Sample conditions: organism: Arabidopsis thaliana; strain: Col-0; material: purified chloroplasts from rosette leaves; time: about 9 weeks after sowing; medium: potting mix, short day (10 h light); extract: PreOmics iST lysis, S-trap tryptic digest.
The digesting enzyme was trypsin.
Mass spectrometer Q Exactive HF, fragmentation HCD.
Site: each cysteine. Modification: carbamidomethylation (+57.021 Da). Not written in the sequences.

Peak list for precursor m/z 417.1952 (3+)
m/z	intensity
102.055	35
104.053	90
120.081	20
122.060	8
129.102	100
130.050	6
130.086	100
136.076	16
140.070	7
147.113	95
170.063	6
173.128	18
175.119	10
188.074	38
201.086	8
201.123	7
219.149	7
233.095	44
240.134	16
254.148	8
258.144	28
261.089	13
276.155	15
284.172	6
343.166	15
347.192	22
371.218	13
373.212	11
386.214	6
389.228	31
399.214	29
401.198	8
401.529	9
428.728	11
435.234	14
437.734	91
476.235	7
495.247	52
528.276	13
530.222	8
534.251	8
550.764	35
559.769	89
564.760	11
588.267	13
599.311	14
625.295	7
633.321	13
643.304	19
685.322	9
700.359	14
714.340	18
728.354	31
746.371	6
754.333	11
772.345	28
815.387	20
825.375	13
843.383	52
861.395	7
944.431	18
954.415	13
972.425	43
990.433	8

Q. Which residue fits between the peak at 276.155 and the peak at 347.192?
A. The spacing comes out at 71.037. That corresponds to alanine (A), residue mass 71.037.

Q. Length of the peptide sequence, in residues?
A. Length: 10 residues.

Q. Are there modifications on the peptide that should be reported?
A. No, there is none to report.

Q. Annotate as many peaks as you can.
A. y(1) at 147.113; y(2) at 276.155; y(3) at 347.192; y(4) at 476.235; y(6)++ at 373.212; y(7)++ at 437.734; y(8)++ at 495.247; y(9)++ at 559.769; b(2) at 261.089; y(1)-H2O at 129.102; y(1)-NH3 at 130.086; y(2)-H2O at 258.144; y(7)-H2O++ at 428.728; y(9)-H2O++ at 550.764; a(2) at 233.095; int EA at 201.086; int ERIE at 528.276; int EDER at 530.222; immonium E at 102.055; immonium M at 104.053

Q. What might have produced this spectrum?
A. MEDERIEAEK
Chance of being right: 99%

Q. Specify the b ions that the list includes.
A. b2.